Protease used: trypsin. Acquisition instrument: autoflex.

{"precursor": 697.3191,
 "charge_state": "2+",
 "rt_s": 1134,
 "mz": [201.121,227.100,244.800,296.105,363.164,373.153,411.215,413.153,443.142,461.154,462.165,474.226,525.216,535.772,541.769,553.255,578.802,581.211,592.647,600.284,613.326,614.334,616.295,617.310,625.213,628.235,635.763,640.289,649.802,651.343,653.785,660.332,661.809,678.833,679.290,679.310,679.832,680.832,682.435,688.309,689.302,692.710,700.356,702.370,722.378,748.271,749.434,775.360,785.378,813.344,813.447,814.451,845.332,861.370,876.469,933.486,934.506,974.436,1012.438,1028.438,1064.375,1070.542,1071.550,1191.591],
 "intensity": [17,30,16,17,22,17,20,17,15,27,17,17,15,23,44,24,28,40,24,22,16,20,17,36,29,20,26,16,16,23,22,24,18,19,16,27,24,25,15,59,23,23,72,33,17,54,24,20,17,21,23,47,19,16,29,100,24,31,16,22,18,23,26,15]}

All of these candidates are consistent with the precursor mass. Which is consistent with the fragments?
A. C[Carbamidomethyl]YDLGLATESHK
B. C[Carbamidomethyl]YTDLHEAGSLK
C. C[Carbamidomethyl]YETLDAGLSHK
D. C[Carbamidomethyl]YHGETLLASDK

Answer: D

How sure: secure, 99%
Annotated peaks:
m/z 296.105: a2
m/z 443.142: b3-H2O
m/z 461.154: b3
m/z 535.772: y10(2+)
m/z 617.310: y11(2+)
m/z 688.309: precursor-H2O(2+)
m/z 748.271: b6
m/z 861.370: b7
m/z 876.469: y8
m/z 933.486: y9
m/z 974.436: b8
m/z 1070.542: y10
m/z 1071.550: y10 iso1